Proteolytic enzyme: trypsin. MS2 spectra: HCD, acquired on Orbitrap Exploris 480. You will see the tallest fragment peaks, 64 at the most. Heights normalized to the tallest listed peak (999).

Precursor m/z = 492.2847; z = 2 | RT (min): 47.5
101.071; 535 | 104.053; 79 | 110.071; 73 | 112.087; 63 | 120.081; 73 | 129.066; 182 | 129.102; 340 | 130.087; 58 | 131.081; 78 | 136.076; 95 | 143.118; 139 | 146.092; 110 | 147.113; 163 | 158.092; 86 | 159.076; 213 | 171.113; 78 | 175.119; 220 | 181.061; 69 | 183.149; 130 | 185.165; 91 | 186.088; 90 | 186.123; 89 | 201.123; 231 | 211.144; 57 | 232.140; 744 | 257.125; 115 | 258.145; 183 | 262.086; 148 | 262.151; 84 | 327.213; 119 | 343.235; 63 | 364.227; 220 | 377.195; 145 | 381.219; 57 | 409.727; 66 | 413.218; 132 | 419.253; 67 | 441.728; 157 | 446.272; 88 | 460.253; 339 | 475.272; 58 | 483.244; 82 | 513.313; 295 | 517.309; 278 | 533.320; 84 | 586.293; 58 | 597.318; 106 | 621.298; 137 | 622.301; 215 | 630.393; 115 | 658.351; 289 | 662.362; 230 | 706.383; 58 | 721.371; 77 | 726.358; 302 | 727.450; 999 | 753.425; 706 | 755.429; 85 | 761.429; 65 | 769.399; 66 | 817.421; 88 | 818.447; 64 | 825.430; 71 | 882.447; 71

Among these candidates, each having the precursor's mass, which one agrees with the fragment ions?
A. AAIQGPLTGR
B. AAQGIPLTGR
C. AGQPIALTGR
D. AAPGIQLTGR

Choice C, AGQPIALTGR.

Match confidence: very high, 99%
Interpreted peaks: y7 = 727.450; y2 = 232.140; a2 = 101.071; y5 = 517.309; y7 2+ = 364.227; y1 = 175.119; b2 = 129.066; b3 = 257.125; y6 = 630.393; y4 = 446.272; y1-NH3 = 158.092; y8-H2O 2+ = 419.253; imm(R-NH3) = 112.087